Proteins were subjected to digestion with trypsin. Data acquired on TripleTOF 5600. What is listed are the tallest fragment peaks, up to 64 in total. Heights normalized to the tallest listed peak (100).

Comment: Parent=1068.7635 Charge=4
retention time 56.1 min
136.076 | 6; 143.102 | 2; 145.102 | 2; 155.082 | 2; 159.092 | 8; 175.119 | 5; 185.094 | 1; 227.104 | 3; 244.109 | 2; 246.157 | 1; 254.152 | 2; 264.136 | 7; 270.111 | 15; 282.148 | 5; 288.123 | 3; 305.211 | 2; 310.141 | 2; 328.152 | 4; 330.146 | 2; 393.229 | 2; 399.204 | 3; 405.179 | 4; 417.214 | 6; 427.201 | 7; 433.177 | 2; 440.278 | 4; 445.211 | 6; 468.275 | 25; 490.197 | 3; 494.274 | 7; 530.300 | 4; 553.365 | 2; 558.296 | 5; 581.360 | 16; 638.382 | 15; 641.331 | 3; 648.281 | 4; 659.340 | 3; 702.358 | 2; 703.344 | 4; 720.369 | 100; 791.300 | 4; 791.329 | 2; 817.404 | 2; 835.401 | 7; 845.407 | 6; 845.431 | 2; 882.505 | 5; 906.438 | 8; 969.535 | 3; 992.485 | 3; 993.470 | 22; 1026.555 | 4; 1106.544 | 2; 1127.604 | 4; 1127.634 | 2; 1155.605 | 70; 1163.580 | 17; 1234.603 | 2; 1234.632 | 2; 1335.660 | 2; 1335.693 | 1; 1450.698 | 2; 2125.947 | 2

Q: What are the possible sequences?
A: {"[+304.2054]-YLGPFSGEPPSYLTGEFPGDYGWDTAGLSADPETFAR": "99%"}

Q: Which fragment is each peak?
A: 175.119 -> y1; 246.157 -> y2; 393.229 -> y3; 494.274 -> y4; 720.369 -> y6; 835.401 -> y7; 906.438 -> y8; 993.470 -> y9; 1106.544 -> y10; 1163.580 -> y11; 1234.603 -> y12; 1335.660 -> y13; 1450.698 -> y14; 2125.947 -> y20; 468.275 -> b1; 581.360 -> b2; 638.382 -> b3; 882.505 -> b5; 969.535 -> b6; 1026.555 -> b7; 1155.605 -> b8; 702.358 -> y6-H2O; 703.344 -> y6-NH3; 445.211 -> y8-NH3^2+; 1234.632 -> b9-H2O; 440.278 -> a1; 553.365 -> a2; 1127.604 -> a8; 155.082 -> int GP; 185.094 -> int PS; 227.104 -> int EP; 244.109 -> int GW; 264.136 -> int PPS-H2O; 270.111 -> int PGD; 282.148 -> int PPS; 310.141 -> int PET-H2O; 328.152 -> int PET; 490.197 -> int PGDYG; 558.296 -> int PPSYL; 659.340 -> int PPSYLT; 136.076 -> immonium Y; 159.092 -> immonium W; 305.211 -> whole tag

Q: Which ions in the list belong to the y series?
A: y1, y2, y3, y4, y6, y7, y8, y9, y10, y11, y12, y13, y14 and y20.

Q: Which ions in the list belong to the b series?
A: b1, b2, b3, b5, b6, b7 and b8.